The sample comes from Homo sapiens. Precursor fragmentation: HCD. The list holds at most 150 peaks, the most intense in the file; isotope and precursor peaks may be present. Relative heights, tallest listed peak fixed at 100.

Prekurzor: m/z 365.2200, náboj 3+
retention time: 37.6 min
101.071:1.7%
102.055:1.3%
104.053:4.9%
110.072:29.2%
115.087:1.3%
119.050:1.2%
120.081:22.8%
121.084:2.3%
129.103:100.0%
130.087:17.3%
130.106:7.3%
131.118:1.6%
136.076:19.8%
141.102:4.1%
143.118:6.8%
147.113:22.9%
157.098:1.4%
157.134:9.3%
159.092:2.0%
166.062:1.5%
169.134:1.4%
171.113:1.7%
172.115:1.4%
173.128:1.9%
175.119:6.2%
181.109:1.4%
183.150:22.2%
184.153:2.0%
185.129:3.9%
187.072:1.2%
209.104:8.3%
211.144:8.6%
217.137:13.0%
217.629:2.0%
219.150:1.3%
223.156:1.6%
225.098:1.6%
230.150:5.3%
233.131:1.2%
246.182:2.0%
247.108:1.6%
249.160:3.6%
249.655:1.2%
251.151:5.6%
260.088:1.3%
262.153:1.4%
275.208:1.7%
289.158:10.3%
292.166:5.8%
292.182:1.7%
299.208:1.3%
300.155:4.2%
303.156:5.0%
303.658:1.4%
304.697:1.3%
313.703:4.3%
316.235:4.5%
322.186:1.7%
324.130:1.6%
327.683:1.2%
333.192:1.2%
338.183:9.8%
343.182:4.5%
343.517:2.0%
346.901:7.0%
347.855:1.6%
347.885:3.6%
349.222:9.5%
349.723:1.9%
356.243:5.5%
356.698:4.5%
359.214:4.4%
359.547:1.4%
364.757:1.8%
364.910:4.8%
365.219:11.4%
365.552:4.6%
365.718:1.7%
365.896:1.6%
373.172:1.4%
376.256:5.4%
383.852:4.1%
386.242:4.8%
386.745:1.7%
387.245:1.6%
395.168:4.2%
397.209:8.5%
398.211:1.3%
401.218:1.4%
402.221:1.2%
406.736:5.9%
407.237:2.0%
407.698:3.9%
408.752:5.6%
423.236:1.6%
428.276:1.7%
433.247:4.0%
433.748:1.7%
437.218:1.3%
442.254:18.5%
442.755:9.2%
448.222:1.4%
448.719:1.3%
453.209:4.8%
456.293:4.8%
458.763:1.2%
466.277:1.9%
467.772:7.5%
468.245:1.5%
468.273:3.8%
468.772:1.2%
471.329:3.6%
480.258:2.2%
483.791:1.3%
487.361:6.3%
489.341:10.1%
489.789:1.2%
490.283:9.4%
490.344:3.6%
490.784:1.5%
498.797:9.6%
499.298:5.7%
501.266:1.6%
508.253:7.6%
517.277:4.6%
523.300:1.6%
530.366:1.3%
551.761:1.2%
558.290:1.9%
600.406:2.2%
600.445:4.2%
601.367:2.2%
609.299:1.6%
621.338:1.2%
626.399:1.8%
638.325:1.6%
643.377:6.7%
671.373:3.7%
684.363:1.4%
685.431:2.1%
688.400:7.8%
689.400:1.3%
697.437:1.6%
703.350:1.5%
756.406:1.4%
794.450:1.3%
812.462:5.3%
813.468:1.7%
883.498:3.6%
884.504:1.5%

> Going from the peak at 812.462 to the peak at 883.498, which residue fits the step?
The distance between the peaks is 71.036, which fits the residue mass of alanine (A), 71.037.

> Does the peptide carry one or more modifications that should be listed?
The answer is no.

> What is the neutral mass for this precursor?
1092.638 Da [(m/z − 1.00728) × 3].

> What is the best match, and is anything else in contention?
PLADAHLTKK
Confidence in the match: 90%
Close rivals: none in contention

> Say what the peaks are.
imm. H (110.07) | y1-H2O (129.10) | y1-NH3 (130.09) | y1-H2O iso1 (130.11) | y1 (147.11) | a2 (183.15) | a2 iso1 (184.15) | b2 (211.14) | y2 (275.21) | internal-LAD (300.16) | b6^2 (303.16) | b6^2 iso1 (303.66) | y5-H2O^2 (304.70) | y5^2 (313.70) | internal-AHL (322.19) | internal-DAH (324.13) | y6^2 (349.22) | y6^2 iso1 (349.72) | prec-H2O^3 (359.21) | prec-H2O^3 iso1 (359.55) | prec^3 (365.22) | prec^3 iso1 (365.55) | y3 (376.26) | internal-ADAH (395.17) | b4 (397.21) | b4 iso1 (398.21) | b8-H2O^2 (401.22) | y7^2 (406.74) | y7^2 iso1 (407.24) | internal-AHLT (423.24) | y8-H2O^2 (433.25) | y8-H2O^2 iso1 (433.75) | internal-DAHL (437.22) | y8^2 (442.25) | y8^2 iso1 (442.76) | b5 (468.25) | y4-H2O (471.33) | y4 (489.34) | y9-H2O^2 (489.79) | y9-NH3^2 (490.28) | y4 iso1 (490.34) | y9-NH3^2 iso1 (490.78) | y9^2 (498.80) | y9^2 iso1 (499.30) | y5 (626.40) | y6 (697.44) | y7-H2O (794.45) | y7 (812.46) | y7 iso1 (813.47) | y8 (883.50) | y8 iso1 (884.50)

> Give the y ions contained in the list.
y1, y2, y3, y4, y5, y6, y7, y8 and y9.

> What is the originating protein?
NHP2-like protein 1 (SNU13, P55769), residues 12 to 21.